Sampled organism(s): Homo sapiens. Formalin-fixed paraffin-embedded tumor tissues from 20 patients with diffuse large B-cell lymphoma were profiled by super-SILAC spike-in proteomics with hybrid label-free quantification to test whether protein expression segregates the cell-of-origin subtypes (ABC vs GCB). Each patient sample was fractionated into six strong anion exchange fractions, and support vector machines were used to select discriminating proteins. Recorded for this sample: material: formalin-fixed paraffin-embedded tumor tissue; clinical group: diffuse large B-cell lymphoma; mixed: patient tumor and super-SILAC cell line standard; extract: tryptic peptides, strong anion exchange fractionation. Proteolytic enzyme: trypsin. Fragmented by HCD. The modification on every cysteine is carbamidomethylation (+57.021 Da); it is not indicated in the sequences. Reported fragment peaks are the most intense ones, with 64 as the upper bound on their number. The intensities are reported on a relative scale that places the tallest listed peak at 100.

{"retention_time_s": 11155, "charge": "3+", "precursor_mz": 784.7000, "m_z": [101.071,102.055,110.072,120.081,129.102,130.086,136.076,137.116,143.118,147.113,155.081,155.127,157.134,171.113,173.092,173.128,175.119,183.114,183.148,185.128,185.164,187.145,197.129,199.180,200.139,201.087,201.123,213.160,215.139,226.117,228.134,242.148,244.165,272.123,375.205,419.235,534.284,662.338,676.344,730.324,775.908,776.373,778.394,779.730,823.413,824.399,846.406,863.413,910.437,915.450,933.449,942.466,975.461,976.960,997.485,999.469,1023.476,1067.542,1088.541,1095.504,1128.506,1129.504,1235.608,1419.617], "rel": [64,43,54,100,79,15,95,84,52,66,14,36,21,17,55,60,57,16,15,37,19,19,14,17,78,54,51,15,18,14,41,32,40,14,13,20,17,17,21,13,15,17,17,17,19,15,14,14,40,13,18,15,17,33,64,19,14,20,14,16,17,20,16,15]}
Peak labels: F immonium = 120.081 | Y immonium = 136.076 | Q immonium = 101.071 | y(8) = 997.485 | y(1) = 175.119 | a(2) = 173.092 | H immonium = 110.072 | b(2) = 201.087 | E immonium = 102.055 | y(7) = 910.437 | y(16)^2 = 976.960 | y(5) = 676.344 | y(3) = 419.235 | y(9) iso1 = 1129.504 | y(6) = 823.413 | b(9) = 933.449 | y(9) = 1128.506 | y(11) = 1419.617 | b(3) = 272.123
Leading candidate: AEAQPVHQ[+0.9840]AYQMSSFEQPFR (prob. 0.40); else AEAQPVHQAYQMSSFEQPFR isolated at M+1 (prob. 0.35); else AEAQPVHQAYQ[+0.9840]MSSFEQPFR (prob. 0.10); else AEAQ[+0.9840]PVHQAYQMSSFEQPFR (prob. 0.10)
Protein match: Zinc finger protein 148 (ZNF148, Q9UQR1) | Location: 715-734 | Observed mass: 2351.078 Da